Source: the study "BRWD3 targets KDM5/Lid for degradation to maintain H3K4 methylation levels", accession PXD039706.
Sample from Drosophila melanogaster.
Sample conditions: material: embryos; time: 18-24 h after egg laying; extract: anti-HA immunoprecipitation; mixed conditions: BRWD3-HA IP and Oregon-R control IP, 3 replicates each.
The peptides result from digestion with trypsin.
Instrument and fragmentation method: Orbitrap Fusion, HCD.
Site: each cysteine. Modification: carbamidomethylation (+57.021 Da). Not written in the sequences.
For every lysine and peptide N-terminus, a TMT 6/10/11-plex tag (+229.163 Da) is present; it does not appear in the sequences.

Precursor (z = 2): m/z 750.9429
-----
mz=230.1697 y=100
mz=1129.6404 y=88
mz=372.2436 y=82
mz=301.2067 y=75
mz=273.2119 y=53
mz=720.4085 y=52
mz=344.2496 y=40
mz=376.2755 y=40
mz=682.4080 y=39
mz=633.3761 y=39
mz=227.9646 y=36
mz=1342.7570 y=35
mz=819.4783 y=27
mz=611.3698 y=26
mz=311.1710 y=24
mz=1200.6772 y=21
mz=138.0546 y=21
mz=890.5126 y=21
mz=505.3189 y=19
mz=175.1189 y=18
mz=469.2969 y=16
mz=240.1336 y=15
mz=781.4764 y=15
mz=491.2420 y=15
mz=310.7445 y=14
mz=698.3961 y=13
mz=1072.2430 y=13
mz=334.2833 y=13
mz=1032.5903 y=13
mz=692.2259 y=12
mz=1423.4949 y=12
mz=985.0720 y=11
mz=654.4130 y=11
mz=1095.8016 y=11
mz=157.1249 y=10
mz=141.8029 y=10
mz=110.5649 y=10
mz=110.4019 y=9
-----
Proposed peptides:
1. AAPAAAVSGAEK: 0.99
Modified residues: only the fixed ones
Elemental formula: C60[13C]8H115N15[15N]2O20
Precursor error: -0.1 ppm
Share of listed intensity explained: 76%
Cleavages seen: 9 of 11
Source protein: GM03767p (mRpL12, Q9VSR5)
Position in protein: 24-35
Organism: Drosophila melanogaster
Measured neutral mass: 1499.871 Da
Specificity: one end was not made by the enzyme
Order not fixed by the main ion series: G9-A10
Interpreted peaks:
376.2755 → y1
505.3189 → y2
633.3761 → y4
720.4085 → y5
819.4783 → y6
890.5126 → y7
1032.5903 → y9
1129.6404 → y10
1200.6772 → y11
301.2067 → b1
372.2436 → b2
469.2969 → b3
611.3698 → b5
682.4080 → b6
781.4764 → b7
273.2119 → a1
344.2496 → a2
654.4130 → a6
240.1336 → internal-APA
311.1710 → internal-APAA
230.1697 → intact tag